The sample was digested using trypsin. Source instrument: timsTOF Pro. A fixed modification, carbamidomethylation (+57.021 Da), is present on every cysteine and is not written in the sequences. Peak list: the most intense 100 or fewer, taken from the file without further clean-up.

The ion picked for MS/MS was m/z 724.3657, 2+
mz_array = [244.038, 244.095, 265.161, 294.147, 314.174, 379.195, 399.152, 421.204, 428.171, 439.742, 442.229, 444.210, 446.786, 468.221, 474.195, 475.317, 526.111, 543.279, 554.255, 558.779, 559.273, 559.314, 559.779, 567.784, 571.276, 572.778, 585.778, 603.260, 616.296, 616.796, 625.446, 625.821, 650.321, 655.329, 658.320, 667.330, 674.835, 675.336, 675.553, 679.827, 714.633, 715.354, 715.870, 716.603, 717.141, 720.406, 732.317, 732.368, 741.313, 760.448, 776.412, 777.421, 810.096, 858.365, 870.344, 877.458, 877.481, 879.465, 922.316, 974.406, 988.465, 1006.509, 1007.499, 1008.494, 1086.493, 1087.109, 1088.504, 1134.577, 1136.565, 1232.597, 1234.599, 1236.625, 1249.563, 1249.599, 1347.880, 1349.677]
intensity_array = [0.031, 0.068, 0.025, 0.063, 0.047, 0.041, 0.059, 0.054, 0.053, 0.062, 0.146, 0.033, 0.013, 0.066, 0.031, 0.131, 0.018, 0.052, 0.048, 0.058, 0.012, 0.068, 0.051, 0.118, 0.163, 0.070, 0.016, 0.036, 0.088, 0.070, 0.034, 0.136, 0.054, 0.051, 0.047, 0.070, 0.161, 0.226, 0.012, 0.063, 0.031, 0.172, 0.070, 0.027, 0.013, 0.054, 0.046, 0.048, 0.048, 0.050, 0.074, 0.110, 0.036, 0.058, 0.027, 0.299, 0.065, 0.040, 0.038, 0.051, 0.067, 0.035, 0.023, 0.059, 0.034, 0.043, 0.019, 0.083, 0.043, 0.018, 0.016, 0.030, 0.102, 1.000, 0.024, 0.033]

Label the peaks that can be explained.
y4: 475.32
y7 +GED: 776.41
y8 +T: 877.46
y9 +E: 1006.51
y10 +Q: 1134.58
y10++: 567.78
y11 +D: 1249.60
y12++ +V: 674.84
b3 +VVD: 314.17
b4 +Q: 442.23
b5 +E: 571.28
b10: 1086.49
y10-H2O++: 558.78
y10-NH3++: 559.27
y11-H2O++: 616.30
b5-NH3: 554.26
a5: 543.28
precursor-H2O++: 715.35
int(DQ): 244.10
y11-H2O++ M+1: 616.80
y12++ M+1: 675.34

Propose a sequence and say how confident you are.
VVDQETGEDLSKK, confident

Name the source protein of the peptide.
Polyribonucleotide nucleotidyltransferase (pnp, B8GWZ0), residues 693 to 705.

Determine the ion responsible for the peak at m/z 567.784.
m/z 567.784, ion y10++, the last 10 residues (QETGEDLSKK), charge 2+.

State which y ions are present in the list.
y4, y7, y8, y9, y10, y11 and y12.